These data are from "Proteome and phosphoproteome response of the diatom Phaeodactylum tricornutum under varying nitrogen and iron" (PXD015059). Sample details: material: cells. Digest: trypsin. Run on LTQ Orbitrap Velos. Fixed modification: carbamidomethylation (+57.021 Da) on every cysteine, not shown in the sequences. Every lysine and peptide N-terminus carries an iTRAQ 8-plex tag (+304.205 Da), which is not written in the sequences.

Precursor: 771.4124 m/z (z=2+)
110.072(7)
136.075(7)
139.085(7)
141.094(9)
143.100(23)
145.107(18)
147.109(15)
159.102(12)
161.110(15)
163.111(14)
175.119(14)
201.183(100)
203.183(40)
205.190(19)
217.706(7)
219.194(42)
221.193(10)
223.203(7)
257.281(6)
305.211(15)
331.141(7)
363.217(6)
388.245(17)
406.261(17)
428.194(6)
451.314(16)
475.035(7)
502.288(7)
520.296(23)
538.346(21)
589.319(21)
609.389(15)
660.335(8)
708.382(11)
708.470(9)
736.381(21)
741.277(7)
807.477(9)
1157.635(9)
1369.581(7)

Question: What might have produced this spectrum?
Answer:
1) TNS(+79.97)FVASK 98%

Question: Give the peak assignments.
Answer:
305.211,tag ion
406.261,b1
451.314,y1
502.288,b2-H2O
520.296,b2
538.346,y2
589.319,b3-H3PO4
609.389,y3
736.381,b4-H3PO4

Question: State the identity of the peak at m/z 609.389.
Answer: At m/z 609.389: y3, corresponding to the last 3 residues (ASK), charge 1+.

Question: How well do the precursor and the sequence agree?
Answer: Since the calculated m/z is 771.4129, the error works out to -0.6 ppm.